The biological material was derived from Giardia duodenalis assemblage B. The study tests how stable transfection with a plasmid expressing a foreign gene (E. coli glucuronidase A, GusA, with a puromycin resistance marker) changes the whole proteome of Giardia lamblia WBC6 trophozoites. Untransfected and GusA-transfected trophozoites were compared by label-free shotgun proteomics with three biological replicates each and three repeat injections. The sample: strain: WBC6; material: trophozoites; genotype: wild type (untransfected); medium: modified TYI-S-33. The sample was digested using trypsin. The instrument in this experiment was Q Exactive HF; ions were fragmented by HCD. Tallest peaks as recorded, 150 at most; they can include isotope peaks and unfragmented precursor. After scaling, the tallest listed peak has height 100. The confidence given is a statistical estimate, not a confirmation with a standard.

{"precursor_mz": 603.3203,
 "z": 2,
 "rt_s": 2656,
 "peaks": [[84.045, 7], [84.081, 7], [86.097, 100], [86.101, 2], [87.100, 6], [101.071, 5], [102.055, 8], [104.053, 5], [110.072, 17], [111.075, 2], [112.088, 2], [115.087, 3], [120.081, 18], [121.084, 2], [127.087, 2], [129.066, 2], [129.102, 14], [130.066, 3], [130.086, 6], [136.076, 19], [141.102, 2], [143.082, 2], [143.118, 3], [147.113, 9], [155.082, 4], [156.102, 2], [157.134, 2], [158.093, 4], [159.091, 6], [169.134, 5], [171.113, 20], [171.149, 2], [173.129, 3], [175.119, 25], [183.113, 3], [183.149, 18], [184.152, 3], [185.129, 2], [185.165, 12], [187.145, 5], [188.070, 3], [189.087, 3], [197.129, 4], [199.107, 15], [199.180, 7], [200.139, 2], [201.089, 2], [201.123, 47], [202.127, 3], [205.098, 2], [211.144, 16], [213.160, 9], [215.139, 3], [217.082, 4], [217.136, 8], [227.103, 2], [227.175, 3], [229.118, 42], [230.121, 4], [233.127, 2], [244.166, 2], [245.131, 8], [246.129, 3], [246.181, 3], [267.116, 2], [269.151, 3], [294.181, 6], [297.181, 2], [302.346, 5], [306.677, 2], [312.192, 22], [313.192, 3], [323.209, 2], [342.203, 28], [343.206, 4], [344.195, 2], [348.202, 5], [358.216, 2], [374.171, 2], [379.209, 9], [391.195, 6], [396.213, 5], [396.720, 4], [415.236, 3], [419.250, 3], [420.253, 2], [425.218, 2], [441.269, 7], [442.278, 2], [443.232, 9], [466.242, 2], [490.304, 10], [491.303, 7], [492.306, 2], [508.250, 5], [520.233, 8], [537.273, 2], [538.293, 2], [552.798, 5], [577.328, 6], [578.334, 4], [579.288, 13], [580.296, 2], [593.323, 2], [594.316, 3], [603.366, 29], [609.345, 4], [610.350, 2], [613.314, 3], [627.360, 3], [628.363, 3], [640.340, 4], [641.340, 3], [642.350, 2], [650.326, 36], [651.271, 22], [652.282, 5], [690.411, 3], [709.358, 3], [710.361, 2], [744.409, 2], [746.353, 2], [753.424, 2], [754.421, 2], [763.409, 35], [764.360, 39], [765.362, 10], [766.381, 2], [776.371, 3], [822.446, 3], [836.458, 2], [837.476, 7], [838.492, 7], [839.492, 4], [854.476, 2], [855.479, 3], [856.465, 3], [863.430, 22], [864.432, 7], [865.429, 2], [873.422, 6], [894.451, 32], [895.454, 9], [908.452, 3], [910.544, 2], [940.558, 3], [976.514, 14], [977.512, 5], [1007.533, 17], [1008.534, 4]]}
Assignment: TPLMLAAEFGR
Reliability: 0.99
Not ruled out: none
Modifications: none
Elemental formula: C54H88N14O15S
Precursor error: -1.1 ppm
Intensity explained: 38%
Bonds covered: 9 of 10
Protein's organism: Giardia duodenalis
Neutral mass: 1204.626 Da
Fragment annotation: 175.12 y_1, 379.21 y_3, 508.25 y_4, 579.29 y_5, 650.33 y_6, 763.41 y_7, 894.45 y_8, 1007.53 y_9, 552.80 y_10 2+, 199.11 b_2, 312.19 b_3, 443.23 b_4, 158.09 y_1-NH3, 294.18 b_3-H2O, 425.22 b_4-H2O, 609.35 b_6-H2O, 171.11 a_2, 415.24 a_4, 594.32 parent-H2O 2+, 358.22 int. LML, 84.05 immonium E-H2O, 86.10 immonium L/I, 102.06 immonium E, 104.05 immonium M, 112.09 immonium R-NH3, 120.08 immonium F, 87.10 immonium L/I iso1, 121.08 immonium F iso1, 580.30 y_5 iso1, 610.35 b_6-H2O iso1, 895.45 y_8 iso1, 1008.53 y_9 iso1
Probably co-isolated: SEGRPLITIPIHPFVK, charge 3, m/z 602.02; its peaks: 147.11 y_1, 217.08 b_2, 246.18 y_2, 490.30 y_4, 627.36 y_5, 640.34 b_6, 753.42 b_7, 854.48 b_8